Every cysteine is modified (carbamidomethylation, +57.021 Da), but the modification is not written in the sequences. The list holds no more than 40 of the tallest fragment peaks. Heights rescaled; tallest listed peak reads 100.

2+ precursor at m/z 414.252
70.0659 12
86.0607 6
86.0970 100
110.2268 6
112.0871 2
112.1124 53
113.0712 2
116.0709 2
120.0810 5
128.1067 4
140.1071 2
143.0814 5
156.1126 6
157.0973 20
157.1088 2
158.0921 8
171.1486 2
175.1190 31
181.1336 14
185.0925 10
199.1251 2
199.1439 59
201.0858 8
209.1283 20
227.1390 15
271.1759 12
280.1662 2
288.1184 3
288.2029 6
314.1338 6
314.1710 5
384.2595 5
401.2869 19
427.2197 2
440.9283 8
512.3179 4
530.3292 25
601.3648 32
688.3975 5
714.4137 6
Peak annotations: 175.1190 -> y1, 288.2029 -> y2, 401.2869 -> y3, 530.3292 -> y4, 601.3648 -> y5, 688.3975 -> y6, 140.1071 -> b1, 227.1390 -> b2, 427.2197 -> b4, 157.1088 -> y1-H2O, 158.0921 -> y1-NH3, 271.1759 -> y2-NH3, 384.2595 -> y3-NH3, 512.3179 -> y4-H2O, 209.1283 -> b2-H2O, 280.1662 -> b3-H2O, 112.1124 -> a1, 199.1439 -> a2, 201.0858 -> int AE, 288.1184 -> int SAE, 314.1710 -> int AEI, 86.0970 -> imm(L/I), 112.0871 -> imm(R-NH3)
Candidate sequences:
* (+26.02)-LSAEILR, probability 90%
Mods: an acetaldehyde adduct on the N-terminus
Neutral mass: 826.489 Da
Order not shown by the fragments: none

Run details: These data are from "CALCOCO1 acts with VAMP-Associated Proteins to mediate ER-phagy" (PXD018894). The sample material stems from Homo sapiens. The digesting enzyme was trypsin. Instrument and fragmentation method: Q Exactive, HCD.